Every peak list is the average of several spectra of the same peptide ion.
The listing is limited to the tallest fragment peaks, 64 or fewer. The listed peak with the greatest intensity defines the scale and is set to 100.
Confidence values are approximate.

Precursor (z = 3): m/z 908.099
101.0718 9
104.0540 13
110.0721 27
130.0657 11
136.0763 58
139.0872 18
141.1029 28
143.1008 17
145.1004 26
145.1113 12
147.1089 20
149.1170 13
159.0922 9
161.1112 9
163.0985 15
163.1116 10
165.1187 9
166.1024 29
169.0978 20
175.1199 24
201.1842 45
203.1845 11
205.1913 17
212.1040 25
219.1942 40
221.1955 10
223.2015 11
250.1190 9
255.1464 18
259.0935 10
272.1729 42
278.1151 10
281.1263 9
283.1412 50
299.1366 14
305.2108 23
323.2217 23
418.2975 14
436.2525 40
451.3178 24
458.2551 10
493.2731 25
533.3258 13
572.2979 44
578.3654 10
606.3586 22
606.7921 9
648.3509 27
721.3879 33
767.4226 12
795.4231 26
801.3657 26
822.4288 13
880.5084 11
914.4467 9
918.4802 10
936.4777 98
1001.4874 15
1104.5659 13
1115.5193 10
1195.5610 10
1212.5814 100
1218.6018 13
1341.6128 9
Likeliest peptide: [+304.2054]-MGIDTNPANYEPNSINDNWPR
How sure: near certain
PTMs: an iTRAQ 8-plex tag on the N-terminus
Elemental formula: C110[13C]7H176N33[15N]O39S
Calculated monoisotopic mass: 2721.2760 Da
Bonds covered: 18 of 20
Source protein: Catalase HPII (katE, P21179)
Residues: 451-471
Protein's organism: Escherichia coli
Peak assignments: immonium M at 104.0540; immonium Y at 136.0763; internal PA-CO at 141.1029; immonium W at 159.0922; internal PA at 169.0978; y1+ at 175.1199; internal NP at 212.1040; internal NY-CO at 250.1190; y2-NH3+ at 255.1464; y2+ at 272.1729; internal NY at 278.1151; internal PNS-H2O at 281.1263; internal NPA at 283.1412; internal PNS at 299.1366; intact tag at 305.2108; b1+ at 436.2525; y3+ at 458.2551; b2+ at 493.2731; y4+ at 572.2979; a3+ at 578.3654; b3+ at 606.3586; y10++ at 606.7921; b4+ at 721.3879; y6+ at 801.3657; b5+ at 822.4288; y7+ at 914.4467; b6-H2O+ at 918.4802; b6+ at 936.4777; y8+ at 1001.4874; b8+ at 1104.5659; y9+ at 1115.5193; y10-NH3+ at 1195.5610; y10+ at 1212.5814; b9+ at 1218.6018; y11+ at 1341.6128

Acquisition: The sample was sourced from Escherichia coli. Precursors were fragmented using HCD.